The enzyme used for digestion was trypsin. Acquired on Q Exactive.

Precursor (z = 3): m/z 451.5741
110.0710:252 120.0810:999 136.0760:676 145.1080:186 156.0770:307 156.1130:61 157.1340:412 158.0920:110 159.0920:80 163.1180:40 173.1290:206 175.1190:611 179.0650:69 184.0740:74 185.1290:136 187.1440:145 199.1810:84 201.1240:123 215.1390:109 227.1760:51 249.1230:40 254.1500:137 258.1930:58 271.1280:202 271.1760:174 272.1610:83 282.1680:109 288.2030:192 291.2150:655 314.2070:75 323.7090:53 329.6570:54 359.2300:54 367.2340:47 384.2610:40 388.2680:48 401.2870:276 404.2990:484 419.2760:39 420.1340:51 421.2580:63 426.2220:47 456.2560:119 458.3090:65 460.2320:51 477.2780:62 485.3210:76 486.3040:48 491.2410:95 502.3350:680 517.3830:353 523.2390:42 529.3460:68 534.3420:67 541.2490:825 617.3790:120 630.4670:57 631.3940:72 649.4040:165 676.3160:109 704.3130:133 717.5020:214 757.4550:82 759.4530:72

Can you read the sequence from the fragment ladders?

The uncharged mass of the precursor at m/z 451.5741 (3+) is 1351.700 Da.

y fragments, read from the C-terminus, starting with one water and one proton (19.018):
y1 175.1190: +156.1012 = R
y2 288.2030: +113.0840 = L/I
y3 401.2870: +113.0840 = L/I
y4 502.3350: +101.0480 = T
y5 649.4040: +147.0690 = F
Last y ion to MH+: 703.30 = an unresolved gap

From the N-terminus, the b series, with one proton (1.007) as its origin:
b1 282.1680: +281.1607 = H with the terminal +144.10
b3 426.2220: +144.0540 = a gap that may be G + S (this step gives no order)
b4 541.2490: +115.0270 = D
b5 704.3130: +163.0640 = Y

The steps fix (itraq4)-H[144.0540]DYFTLLR, where a mass stands for residues that they leave open. Read L as L or I.

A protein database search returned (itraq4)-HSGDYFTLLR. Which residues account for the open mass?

144.0540 = SG (calculated 144.053)
Peptide mass: 1351.701 Da (calculated).

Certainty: 99%
Peak assignments:
110.0710,immonium H
120.0810,immonium F
136.0760,immonium Y
145.1080,tag ion
158.0920,y1-17
175.1190,y1
187.1440,int TL-28
199.1810,int LL-28
215.1390,int TL
227.1760,int LL
249.1230,int FT
271.1280,b4^2
271.1760,y2-17
282.1680,b1
288.2030,y2
384.2610,y3-17
401.2870,y3
426.2220,b3
502.3350,y4
523.2390,b4-18
541.2490,b4
631.3940,y5-18
649.4040,y5
676.3160,a5
704.3130,b5